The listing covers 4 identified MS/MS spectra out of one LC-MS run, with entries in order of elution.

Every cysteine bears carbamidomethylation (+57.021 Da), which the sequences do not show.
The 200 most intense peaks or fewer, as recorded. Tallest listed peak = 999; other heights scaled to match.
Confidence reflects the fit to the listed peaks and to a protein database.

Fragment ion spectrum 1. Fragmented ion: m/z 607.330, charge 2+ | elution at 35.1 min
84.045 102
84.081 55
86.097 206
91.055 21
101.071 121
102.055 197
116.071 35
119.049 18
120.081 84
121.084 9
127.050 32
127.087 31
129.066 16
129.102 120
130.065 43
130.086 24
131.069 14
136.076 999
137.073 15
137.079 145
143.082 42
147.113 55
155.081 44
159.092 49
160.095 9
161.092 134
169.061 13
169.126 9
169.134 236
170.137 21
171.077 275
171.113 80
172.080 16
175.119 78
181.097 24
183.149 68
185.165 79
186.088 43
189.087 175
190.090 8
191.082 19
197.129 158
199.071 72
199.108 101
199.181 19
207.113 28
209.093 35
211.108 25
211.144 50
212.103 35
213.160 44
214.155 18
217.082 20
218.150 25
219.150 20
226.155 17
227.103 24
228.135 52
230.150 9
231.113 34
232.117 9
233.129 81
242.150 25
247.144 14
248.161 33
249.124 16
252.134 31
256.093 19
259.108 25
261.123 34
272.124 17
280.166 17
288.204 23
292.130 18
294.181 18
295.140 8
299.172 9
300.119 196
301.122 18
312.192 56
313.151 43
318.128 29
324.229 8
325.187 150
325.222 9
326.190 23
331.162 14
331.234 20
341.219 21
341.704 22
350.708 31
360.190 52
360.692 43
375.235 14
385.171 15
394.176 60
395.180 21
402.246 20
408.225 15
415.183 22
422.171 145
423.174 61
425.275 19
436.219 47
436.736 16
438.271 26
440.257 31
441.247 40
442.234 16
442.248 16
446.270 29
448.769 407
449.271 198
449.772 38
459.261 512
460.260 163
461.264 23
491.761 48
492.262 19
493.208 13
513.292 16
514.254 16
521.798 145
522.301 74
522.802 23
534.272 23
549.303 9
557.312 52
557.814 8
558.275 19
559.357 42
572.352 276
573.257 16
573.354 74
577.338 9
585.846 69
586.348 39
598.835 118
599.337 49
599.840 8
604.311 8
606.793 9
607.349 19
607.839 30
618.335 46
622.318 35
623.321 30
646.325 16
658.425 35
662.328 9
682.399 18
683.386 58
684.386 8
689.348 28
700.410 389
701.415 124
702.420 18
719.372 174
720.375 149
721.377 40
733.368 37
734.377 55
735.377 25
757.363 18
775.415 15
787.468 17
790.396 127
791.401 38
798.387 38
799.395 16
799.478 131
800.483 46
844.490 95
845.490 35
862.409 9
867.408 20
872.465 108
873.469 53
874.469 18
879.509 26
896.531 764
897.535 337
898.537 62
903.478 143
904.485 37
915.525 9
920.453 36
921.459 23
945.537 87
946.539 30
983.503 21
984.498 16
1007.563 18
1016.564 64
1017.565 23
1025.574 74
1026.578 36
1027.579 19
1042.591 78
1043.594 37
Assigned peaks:
- 175.119: y1 +R
- 288.204: y2 +L
- 402.246: y3 +N
- 572.352: y5 +LG
- 700.410: y6 +Q
- 350.708: y6^2
- 799.478: y7 +V
- 896.531: y8 +P
- 448.769: y8^2
- 1025.574: y9 +E
- 513.292: y9^2
- 189.087: b2 +TS
- 318.128: b3 +E
- 415.183: b4 +P
- 514.254: b5 +V
- 683.386: y6-17
- 879.509: y8-17
- 440.257: y8-17^2
- 1007.563: y9-18
- 171.077: b2-18
- 300.119: b3-18
- 161.092: a2
- 299.172: int. QLG
- 325.187: int. PVQ
- 341.219: int. VQL
- 438.271: int. PVQL
- 84.045: imm E-18
- 86.097: imm L/I
- 101.071: imm Q
- 102.055: imm E
- 172.080: b2-18 isotope
- 190.090: b2 isotope
- 301.122: b3-18 isotope
- 326.190: int. PVQ isotope
- 449.271: y8^2 isotope
- 449.772: y8^2 2nd isotope
- 573.354: y5 isotope
- 684.386: y6-17 isotope
- 701.415: y6 isotope
- 702.420: y6 2nd isotope
- 800.483: y7 isotope
- 897.535: y8 isotope
- 898.537: y8 2nd isotope
- 1026.578: y9 isotope
- 1027.579: y9 2nd isotope
Rank 1: TSEPVQLGNLR (0.99)
Molecular formula: C51H88N16O18 | Theoretical neutral mass: 1212.6463 Da | Organism: Synechocystis sp.
Probably mixed in: TPILTNEDLAK (2+), giving y1 147.113, b2 199.108, y2 218.150, b3 312.192, y3 331.234, b4 425.275, y6 689.348, y7 790.396, y8 903.478, y9 1016.564

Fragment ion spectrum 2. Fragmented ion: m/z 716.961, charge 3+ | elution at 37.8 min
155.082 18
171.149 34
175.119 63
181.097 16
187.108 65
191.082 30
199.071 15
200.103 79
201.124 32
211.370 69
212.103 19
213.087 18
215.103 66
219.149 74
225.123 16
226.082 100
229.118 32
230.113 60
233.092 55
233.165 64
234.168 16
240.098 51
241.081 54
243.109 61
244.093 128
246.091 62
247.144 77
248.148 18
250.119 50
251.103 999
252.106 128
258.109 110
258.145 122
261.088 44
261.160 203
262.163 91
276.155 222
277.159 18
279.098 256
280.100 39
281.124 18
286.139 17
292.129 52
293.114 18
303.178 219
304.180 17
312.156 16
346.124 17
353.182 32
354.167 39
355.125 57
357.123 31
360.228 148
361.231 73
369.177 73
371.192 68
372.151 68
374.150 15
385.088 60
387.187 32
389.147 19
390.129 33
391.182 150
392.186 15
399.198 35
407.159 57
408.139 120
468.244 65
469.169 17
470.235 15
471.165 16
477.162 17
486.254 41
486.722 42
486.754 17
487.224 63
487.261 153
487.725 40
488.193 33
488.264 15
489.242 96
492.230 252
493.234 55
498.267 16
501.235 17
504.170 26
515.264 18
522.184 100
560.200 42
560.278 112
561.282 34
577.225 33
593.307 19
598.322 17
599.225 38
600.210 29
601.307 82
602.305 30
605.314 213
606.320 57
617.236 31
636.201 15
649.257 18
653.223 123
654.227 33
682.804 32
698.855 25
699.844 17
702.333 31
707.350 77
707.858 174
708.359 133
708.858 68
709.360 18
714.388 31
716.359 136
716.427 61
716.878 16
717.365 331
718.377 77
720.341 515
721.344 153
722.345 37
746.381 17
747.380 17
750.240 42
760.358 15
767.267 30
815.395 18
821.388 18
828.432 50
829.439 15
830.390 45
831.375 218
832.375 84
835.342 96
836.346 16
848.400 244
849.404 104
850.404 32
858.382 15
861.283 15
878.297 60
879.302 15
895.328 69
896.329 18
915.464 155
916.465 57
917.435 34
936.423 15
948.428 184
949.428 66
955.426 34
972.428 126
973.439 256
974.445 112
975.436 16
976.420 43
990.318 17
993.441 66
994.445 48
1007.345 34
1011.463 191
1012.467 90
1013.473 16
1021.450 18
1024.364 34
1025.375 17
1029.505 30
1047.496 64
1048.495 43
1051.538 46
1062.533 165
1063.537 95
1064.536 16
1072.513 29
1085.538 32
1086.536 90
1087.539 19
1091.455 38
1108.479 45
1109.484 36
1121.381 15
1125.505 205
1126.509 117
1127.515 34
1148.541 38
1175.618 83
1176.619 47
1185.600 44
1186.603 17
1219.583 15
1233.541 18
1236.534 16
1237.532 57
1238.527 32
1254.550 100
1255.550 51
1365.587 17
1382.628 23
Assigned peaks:
- 276.155: y2 +EK
- 391.182: y3 +D
- 492.230: y4 +T
- 605.314: y5 +L
- 720.341: y6 +D
- 848.400: y7 +Q
- 1011.463: y8 +Y
- 1125.505: y9 +N
- 1254.550: y10 +E
- 279.098: b2 +DY
- 408.139: b3 +E
- 522.184: b4 +N
- 653.223: b5 +M
- 767.267: b6 +N
- 895.328: b7 +Q
- 1024.364: b8 +E
- 258.145: y2-18
- 702.333: y6-18
- 830.390: y7-18
- 831.375: y7-17
- 1108.479: y9-17
- 1236.534: y10-18
- 1237.532: y10-17
- 1365.587: y11-17
- 682.804: y11-18^2
- 261.088: b2-18
- 390.129: b3-18
- 504.170: b4-18
- 636.201: b5-17
- 750.240: b6-17
- 878.297: b7-17
- 1007.345: b8-17
- 1121.381: b9-17
- 251.103: a2
- 201.124: int. DL-28
- 226.082: int. EN-18
- 229.118: int. DL
- 230.113: int. QE-28
- 240.098: int. QE-18
- 243.109: int. NQ
- 244.093: int. EN
- 246.091: int. NM
- 258.109: int. QE
- 292.129: int. YQ
- 293.114: int. YE
- 346.124: int. TDE
- 372.151: int. NQE
- 374.150: int. MNQ
- 389.147: int. YEN-18
- 407.159: int. YEN
- 488.193: int. NMNQ
- 252.106: a2 isotope
- 277.159: y2 isotope
- 280.100: b2 isotope
- 392.186: y3 isotope
- 493.234: y4 isotope
- 606.320: y5 isotope
- 654.227: b5 isotope
- 721.344: y6 isotope
- 722.345: y6 2nd isotope
- 832.375: y7-17 isotope
- 849.404: y7 isotope
- 850.404: y7 2nd isotope
- 879.302: b7-17 isotope
- 896.329: b7 isotope
- 1012.467: y8 isotope
- 1013.473: y8 2nd isotope
- 1025.375: b8 isotope
- 1109.484: y9-17 isotope
- 1126.509: y9 isotope
- 1127.515: y9 2nd isotope
- 1238.527: y10-17 isotope
- 1255.550: y10 isotope
Rank 1: DYENMNQENYQDLTDEK (0.99)
Molecular formula: C88H129N23O38S | Theoretical neutral mass: 2147.8590 Da | Organism: Synechocystis sp.

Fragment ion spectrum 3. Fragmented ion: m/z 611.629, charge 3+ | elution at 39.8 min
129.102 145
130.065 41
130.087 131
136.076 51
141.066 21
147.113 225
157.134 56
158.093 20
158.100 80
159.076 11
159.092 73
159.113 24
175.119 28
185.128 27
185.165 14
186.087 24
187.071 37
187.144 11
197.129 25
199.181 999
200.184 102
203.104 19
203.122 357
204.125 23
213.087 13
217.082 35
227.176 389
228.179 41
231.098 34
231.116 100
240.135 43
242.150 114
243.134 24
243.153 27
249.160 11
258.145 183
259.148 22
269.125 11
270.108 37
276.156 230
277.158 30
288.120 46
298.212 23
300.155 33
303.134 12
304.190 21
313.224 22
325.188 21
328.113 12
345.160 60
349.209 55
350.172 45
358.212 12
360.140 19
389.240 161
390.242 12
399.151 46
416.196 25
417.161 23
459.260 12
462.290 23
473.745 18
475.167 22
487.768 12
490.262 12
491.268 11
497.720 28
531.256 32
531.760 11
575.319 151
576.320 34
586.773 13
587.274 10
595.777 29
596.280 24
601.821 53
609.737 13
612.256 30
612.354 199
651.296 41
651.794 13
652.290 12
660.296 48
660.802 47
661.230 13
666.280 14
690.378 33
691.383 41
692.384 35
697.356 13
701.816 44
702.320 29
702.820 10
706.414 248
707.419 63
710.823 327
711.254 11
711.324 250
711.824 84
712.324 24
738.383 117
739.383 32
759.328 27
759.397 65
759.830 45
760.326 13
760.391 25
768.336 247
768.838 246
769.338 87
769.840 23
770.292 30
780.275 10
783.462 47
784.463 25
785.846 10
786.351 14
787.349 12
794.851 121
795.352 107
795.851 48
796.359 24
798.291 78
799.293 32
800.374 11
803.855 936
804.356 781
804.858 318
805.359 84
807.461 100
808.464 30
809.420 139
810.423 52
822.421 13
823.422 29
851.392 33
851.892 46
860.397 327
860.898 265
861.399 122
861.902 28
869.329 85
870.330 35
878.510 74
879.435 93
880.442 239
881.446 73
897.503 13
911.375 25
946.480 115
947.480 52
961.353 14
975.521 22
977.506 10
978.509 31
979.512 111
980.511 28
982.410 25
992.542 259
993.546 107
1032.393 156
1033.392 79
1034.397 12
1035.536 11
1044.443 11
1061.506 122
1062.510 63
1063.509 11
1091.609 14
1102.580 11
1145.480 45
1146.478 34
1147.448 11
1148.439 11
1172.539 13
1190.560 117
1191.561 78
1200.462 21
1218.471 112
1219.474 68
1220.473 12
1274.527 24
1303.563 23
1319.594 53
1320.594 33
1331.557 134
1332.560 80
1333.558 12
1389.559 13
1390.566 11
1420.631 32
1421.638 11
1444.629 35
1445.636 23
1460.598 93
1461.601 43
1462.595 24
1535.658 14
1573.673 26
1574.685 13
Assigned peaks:
- 147.113: y1 +K
- 276.156: y2 +E
- 389.240: y3 +L
- 575.319: y4 +W
- 738.383: y5 +Y
- 809.420: y6 +A
- 946.480: y7 +H
- 473.745: y7^2
- 1061.506: y8 +D
- 531.256: y8^2
- 595.777: y9^2 +E
- 1319.594: y10 +E
- 660.296: y10^2
- 1420.631: y11 +T
- 710.823: y11^2
- 1535.658: y12 +D
- 768.336: y12^2
- 803.855: y13^2 +A
- 860.397: y14^2 +L
- 227.176: b2 +IL
- 298.212: b3 +A
- 1444.629: b12
- 129.102: y1-18
- 130.087: y1-17
- 258.145: y2-18
- 1172.539: y9-18
- 586.773: y9-18^2
- 651.296: y10-18^2
- 701.816: y11-18^2
- 759.328: y12-18^2
- 759.830: y12-17^2
- 794.851: y13-18^2
- 851.392: y14-18^2
- 851.892: y14-17^2
- 199.181: a2
- 157.134: int. LA-28
- 159.076: int. AD-28
- 185.128: int. LA
- 187.071: int. AD
- 203.104: int. TE-28
- 213.087: int. TE-18
- 217.082: int. DT
- 231.098: int. TE
- 243.134: int. LE
- 270.108: int. ADT-18
- 288.120: int. ADT
- 300.155: int. LAD
- 360.140: int. TEE
- 417.161: int. ADTE
- 475.167: int. DTEE
- 136.076: imm Y
- 159.092: imm W
- 200.184: a2 isotope
- 228.179: b2 isotope
- 259.148: y2-18 isotope
- 277.158: y2 isotope
- 390.242: y3 isotope
- 531.760: y8^2 isotope
- 576.320: y4 isotope
- 587.274: y9-18^2 isotope
- 596.280: y9^2 isotope
- 651.794: y10-18^2 isotope
- 652.290: y10-18^2 2nd isotope
- 660.802: y10^2 isotope
- 702.320: y11-18^2 isotope
- 702.820: y11-18^2 2nd isotope
- 711.324: y11^2 isotope
- 711.824: y11^2 2nd isotope
- 712.324: y11^2 3rd isotope
- 739.383: y5 isotope
- 760.326: y12-17^2 isotope
- 768.838: y12^2 isotope
- 769.338: y12^2 2nd isotope
- 769.840: y12^2 3rd isotope
- 795.352: y13-18^2 isotope
- 795.851: y13-18^2 2nd isotope
- 796.359: y13-18^2 3rd isotope
- 804.356: y13^2 isotope
- 804.858: y13^2 2nd isotope
- 805.359: y13^2 3rd isotope
- 810.423: y6 isotope
- 860.898: y14^2 isotope
- 861.399: y14^2 2nd isotope
- 861.902: y14^2 3rd isotope
- 947.480: y7 isotope
- 1062.510: y8 isotope
- 1063.509: y8 2nd isotope
- 1320.594: y10 isotope
- 1421.638: y11 isotope
- 1445.636: b12 isotope
Rank 1: ILADTEEDHAYWLEK (0.99)
Molecular formula: C83H121N19O28 | Theoretical neutral mass: 1831.8628 Da | Organism: Synechocystis sp.

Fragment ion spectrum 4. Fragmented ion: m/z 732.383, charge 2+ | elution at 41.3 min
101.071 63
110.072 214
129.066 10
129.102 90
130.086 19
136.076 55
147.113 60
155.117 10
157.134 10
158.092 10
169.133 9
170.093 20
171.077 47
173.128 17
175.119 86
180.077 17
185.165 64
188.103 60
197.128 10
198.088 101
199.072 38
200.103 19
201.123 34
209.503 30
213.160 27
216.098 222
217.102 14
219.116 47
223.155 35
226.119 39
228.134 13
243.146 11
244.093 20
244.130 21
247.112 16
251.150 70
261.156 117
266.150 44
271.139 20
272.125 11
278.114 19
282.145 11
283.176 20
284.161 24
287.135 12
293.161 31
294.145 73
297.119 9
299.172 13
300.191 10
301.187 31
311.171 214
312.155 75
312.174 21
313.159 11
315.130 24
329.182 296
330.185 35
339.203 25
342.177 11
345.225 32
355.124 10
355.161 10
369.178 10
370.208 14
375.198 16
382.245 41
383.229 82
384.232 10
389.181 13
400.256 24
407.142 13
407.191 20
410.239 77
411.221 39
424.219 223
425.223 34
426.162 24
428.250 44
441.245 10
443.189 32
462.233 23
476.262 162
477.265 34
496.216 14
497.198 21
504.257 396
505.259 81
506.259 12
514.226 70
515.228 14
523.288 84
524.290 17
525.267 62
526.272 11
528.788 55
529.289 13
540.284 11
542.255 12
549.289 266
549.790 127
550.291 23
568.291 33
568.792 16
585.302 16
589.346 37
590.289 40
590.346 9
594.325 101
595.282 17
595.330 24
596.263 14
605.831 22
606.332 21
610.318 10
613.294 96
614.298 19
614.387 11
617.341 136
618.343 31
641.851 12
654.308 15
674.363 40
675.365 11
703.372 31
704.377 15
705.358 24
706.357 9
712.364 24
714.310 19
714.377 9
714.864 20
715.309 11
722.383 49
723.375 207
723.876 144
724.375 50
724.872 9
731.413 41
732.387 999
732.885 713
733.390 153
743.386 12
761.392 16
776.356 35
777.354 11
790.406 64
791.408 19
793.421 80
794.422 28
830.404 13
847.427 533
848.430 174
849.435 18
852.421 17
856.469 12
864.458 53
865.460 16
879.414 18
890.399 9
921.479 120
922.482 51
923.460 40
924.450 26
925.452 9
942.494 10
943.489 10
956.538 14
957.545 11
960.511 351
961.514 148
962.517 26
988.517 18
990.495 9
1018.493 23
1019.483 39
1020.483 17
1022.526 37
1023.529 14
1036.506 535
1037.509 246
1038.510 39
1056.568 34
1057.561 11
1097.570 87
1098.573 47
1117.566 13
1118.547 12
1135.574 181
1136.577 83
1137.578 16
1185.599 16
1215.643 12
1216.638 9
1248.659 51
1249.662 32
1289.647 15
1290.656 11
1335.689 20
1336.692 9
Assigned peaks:
- 175.119: y1 +R
- 375.198: y3 +AE
- 590.289: y5 +NT
- 703.372: y6 +L
- 790.406: y7 +S
- 847.427: y8 +G
- 424.219: y8^2
- 960.511: y9 +L
- 1097.570: y10 +H
- 549.289: y10^2
- 605.831: y11^2 +L
- 504.257: b5
- 617.341: b6 +L
- 674.363: b7 +G
- 761.392: b8 +S
- 988.517: b10 +LN
- 1289.647: b13 +TAE
- 158.092: y1-17
- 287.135: y2-17
- 830.404: y8-17
- 942.494: y9-18
- 943.489: y9-17
- 540.284: y10-18^2
- 743.386: b8-18
- 856.469: b9-18
- 226.119: a3
- 476.262: a5
- 589.346: a6
- 723.375: precursor-18^2
- 732.387: precursor^2
- 311.171: int. LNT-18
- 329.182: int. LNT
- 101.071: imm Q
- 110.072: imm H
- 312.174: int. LNT-18 isotope
- 330.185: int. LNT isotope
- 477.265: a5 isotope
- 505.259: b5 isotope
- 506.259: b5 2nd isotope
- 549.790: y10^2 isotope
- 550.291: y10^2 2nd isotope
- 590.346: a6 isotope
- 606.332: y11^2 isotope
- 618.343: b6 isotope
- 675.365: b7 isotope
- 704.377: y6 isotope
- 723.876: precursor-18^2 isotope
- 724.375: precursor-18^2 2nd isotope
- 724.872: precursor-18^2 3rd isotope
- 732.885: precursor^2 isotope
- 733.390: precursor^2 2nd isotope
- 791.408: y7 isotope
- 848.430: y8 isotope
- 849.435: y8 2nd isotope
- 961.514: y9 isotope
- 962.517: y9 2nd isotope
- 1098.573: y10 isotope
- 1290.656: b13 isotope
Rank 1: [-17.0265]-QAALHLGSLNTAER (0.99)
Molecular formula: C62H102N20O21 | Theoretical neutral mass: 1462.7528 Da | Organism: Synechocystis sp.

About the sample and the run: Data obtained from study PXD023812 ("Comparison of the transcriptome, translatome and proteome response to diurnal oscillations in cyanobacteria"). Sample source (organism): Synechocystis sp. PCC 6803 substr. GT-I. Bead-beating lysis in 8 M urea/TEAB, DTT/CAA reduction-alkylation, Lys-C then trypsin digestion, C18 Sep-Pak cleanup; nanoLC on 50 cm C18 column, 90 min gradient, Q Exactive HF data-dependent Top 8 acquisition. Sample details: strain: PCC 6803 substrain GT-I; material: cells; medium: BG-11; setting: turbidostat photobioreactor, artificial day-night light regime, 7% CO2. Digestion was done with trypsin. MS/MS on Q Exactive HF, fragmentation by HCD.